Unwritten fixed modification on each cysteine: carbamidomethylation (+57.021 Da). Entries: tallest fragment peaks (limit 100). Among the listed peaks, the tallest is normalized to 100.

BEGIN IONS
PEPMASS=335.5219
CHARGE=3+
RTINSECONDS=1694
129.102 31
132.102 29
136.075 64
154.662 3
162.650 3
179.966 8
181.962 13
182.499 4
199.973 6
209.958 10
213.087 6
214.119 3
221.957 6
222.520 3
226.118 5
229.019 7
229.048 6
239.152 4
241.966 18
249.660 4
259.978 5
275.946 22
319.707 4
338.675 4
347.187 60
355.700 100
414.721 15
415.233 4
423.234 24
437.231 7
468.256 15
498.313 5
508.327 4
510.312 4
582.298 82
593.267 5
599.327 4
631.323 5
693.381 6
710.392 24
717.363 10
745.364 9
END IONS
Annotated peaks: y1 at 132.102, imm(Y) at 136.075, PD internal at 213.087, NV internal at 214.119, b2-NH3 at 226.118, b4 2+ at 249.660, b6-NH3 2+ at 347.187, b6 2+ at 355.700, b7 2+ at 437.231, VRPD internal at 468.256, b4 at 498.313, b6 at 710.392
Call: KNVRPDYL
Estimated confidence: 0.90
Molecular formula: C45H73N13O13 | Calculated mass: 1003.5451 Da | Precursor mass error: -1.2 ppm | Share of listed intensity explained: 49% | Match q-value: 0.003 | Source protein: Superoxide dismutase [Mn], mitochondrial (SOD2, P04179) | Taxon: Homo sapiens | Precursor neutral mass: 1003.544 Da

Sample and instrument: Sample species: Homo sapiens. Recorded for this sample: material: frontal cortex; clinical group: Alzheimer's disease. The digestion used Lys-N. Spectra were acquired by HCD fragmentation; the instrument was Orbitrap Eclipse.